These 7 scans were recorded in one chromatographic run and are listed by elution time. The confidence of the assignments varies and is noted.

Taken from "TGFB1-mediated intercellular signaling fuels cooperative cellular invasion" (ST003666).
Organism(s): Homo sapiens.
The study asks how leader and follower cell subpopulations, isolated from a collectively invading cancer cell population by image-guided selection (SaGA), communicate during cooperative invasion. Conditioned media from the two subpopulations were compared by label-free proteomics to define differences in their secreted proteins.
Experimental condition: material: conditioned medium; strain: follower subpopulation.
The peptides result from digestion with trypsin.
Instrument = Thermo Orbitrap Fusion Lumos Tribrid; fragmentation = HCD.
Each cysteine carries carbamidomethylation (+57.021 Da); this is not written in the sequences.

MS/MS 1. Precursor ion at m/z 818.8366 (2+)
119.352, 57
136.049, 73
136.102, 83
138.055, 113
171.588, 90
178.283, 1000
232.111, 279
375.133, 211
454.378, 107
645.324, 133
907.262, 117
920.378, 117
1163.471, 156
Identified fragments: a2 at 232.111, b3 at 375.133, y9 at 1163.471, y5 at 645.324, y7 at 920.378
Leading candidate: CVDVNECDELNNR, probability 0.90

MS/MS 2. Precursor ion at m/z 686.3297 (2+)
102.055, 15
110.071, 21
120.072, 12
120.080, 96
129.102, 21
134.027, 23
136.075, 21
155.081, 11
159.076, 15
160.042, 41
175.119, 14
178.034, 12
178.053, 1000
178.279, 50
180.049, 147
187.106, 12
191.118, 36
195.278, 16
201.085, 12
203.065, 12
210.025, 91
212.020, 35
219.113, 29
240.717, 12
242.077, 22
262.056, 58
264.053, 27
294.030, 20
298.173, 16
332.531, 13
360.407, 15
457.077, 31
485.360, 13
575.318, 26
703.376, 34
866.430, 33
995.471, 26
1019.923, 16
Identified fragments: immonium F at 120.080, a2 at 191.118, y6 at 703.376, y7 at 866.430, b2 at 219.113, y8 at 995.471, y5 at 575.318, immonium Y at 136.075, immonium E at 102.055, y1 at 175.119
Leading candidate: FASAEYQEALSR, probability 0.90

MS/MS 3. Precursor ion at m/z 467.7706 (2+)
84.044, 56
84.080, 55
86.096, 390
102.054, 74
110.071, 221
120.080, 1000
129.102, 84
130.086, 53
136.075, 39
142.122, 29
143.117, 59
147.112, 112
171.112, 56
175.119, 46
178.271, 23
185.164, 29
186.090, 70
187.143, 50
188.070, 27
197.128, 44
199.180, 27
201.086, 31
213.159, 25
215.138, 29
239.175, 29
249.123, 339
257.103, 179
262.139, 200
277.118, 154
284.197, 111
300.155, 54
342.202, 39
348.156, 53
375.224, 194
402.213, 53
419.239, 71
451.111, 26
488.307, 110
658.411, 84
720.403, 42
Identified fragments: none made
Leading candidate: unknown

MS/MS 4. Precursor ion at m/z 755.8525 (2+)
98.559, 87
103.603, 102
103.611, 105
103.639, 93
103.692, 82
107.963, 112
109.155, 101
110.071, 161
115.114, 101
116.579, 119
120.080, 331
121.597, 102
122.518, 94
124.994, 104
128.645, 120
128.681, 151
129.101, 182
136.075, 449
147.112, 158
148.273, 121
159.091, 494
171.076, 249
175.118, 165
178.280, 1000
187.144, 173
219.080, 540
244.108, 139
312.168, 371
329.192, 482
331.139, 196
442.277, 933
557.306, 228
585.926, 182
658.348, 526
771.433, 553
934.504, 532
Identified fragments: y4 at 442.277, y7 at 771.433, a2 at 219.080, y8 at 934.504, y6 at 658.348, immonium W at 159.091, y3 at 329.192, immonium Y at 136.075, y3-NH3 at 312.168, y5 at 557.306, int(SGW) at 331.139, y1 at 175.118, int(GW) at 244.108
Leading candidate: DMSGWYLTDLPGR, probability 0.99

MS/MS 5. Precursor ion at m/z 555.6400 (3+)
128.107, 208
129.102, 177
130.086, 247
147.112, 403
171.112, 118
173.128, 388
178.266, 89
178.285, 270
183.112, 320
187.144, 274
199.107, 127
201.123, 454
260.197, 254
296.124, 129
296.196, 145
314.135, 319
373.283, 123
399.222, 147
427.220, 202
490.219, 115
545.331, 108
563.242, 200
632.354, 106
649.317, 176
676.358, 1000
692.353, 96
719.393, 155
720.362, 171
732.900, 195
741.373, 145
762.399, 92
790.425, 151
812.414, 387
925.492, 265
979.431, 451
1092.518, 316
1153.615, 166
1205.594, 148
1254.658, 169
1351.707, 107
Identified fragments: y13^2 at 676.358, b2 at 201.123, y1 at 147.112, a2 at 173.128, b2-H2O at 183.112, y3^2 at 187.144, y2 at 260.197, y1-NH3 at 130.086, y14^2 at 732.900, y1-H2O at 129.102, b6 at 649.317, y12 at 1254.658, y11 at 1153.615, y7 at 719.393, y8 at 790.425, int(GDII) at 399.222, b3-H2O at 296.196, int(PT) at 199.107, y3 at 373.283, int(PT-CO) at 171.112, y5 at 545.331, y13 at 1351.707, y6 at 632.354, b7 at 762.399
Leading candidate: VTIPTDLIASSGDIIK plus a sodium ion in place of a proton (+21.982 Da), site not determined, probability 0.90

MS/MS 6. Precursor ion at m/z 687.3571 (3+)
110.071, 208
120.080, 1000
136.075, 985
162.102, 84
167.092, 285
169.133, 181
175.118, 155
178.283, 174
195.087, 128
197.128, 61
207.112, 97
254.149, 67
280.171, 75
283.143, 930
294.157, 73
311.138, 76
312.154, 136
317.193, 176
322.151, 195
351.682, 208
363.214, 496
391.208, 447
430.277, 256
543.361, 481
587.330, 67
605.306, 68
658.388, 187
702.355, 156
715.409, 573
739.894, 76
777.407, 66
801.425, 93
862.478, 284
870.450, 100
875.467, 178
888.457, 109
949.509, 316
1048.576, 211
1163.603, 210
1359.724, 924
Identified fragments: immonium F at 120.080, immonium Y at 136.075, a2 at 283.143, y13 at 1359.724, y7 at 715.409, y5 at 543.361, int(PVGH) at 391.208, y9 at 949.509, int(GH-CO) at 167.092, y8 at 862.478, y4 at 430.277, y10 at 1048.576, y11 at 1163.603, immonium H at 110.071, y6 at 658.388, int(PV-CO) at 169.133, y17^2 at 875.467, y3 at 317.193, y1 at 175.118, int(PVD) at 312.154, int(GH) at 195.087, b2 at 311.138, y14-H2O^2 at 739.894, int(VGH) at 294.157, int(PVGHPV) at 587.330, int(PVG) at 254.149, y15^2 at 777.407, int(PV) at 197.128
Leading candidate: FYPVGHPVDVSFGDLLAAR, probability 0.99

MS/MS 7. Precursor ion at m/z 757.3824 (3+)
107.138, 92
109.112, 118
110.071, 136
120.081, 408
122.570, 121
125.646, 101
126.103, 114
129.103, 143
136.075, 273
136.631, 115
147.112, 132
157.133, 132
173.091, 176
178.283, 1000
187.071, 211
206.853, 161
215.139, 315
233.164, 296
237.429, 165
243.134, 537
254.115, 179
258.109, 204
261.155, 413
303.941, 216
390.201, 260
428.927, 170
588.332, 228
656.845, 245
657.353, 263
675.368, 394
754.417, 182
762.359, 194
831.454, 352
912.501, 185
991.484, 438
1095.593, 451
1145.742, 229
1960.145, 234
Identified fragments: b2 at 243.134, y10 at 991.484, y3 at 261.155, immonium F at 120.081, y7 at 675.368, y9 at 831.454, a2 at 215.139, immonium Y at 136.075, y7-H2O at 657.353, b3 at 390.201, y6 at 588.332, int(TA) at 173.091, y1-H2O at 129.103, y1 at 147.112, y3-NH3^2 at 122.570
Leading candidate: IEFIYTAPSSAVCGVSLDVGGK, probability 0.90